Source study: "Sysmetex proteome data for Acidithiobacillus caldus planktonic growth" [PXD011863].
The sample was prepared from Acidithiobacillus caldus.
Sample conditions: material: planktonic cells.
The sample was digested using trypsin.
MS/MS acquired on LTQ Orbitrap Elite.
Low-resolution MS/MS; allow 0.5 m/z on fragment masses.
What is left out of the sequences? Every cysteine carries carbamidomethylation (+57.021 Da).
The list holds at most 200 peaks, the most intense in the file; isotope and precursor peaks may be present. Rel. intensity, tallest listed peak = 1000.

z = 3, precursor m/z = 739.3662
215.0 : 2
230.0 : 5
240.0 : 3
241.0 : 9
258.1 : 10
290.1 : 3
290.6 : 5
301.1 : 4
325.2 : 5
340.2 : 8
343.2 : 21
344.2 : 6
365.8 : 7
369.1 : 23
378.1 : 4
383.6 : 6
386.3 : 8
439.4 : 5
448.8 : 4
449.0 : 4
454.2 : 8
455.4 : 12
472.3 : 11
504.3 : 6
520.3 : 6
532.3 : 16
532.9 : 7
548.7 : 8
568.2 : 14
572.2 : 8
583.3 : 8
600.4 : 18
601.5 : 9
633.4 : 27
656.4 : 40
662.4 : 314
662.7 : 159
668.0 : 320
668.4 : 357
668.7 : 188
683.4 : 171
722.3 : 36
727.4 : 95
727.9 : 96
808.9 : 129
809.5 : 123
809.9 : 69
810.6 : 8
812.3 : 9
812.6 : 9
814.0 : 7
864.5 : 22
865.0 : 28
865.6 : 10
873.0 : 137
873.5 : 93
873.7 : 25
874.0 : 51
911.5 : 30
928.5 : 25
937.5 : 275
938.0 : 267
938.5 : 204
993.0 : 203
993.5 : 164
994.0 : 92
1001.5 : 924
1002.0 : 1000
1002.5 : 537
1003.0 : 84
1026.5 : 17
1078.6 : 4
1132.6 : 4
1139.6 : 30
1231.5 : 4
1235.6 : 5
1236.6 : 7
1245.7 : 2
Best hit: TIQEQYTSGLVTEGERYNK
Match confidence: good
Modified residues: none | Molecular formula: C95H150N26O35 | Calculated mass: 2215.0757 Da | Precursor mass error: +0.5 ppm | Share of listed intensity explained: 30% | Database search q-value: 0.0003 | Taxon: Acidithiobacillus caldus | Precursor neutral mass: 2215.077 Da | Order not shown by the fragments: T1-I2, G9-K19
Interpreted peaks:
- b3, 343.2
- y11^2, 633.4
- y17^3, 668.4
- y13^2, 727.4
- y14^2, 808.9
- b7, 864.5
- y15^2, 873.0
- y16-H2O^2, 928.5
- y16^2, 937.5
- y17^2, 1001.5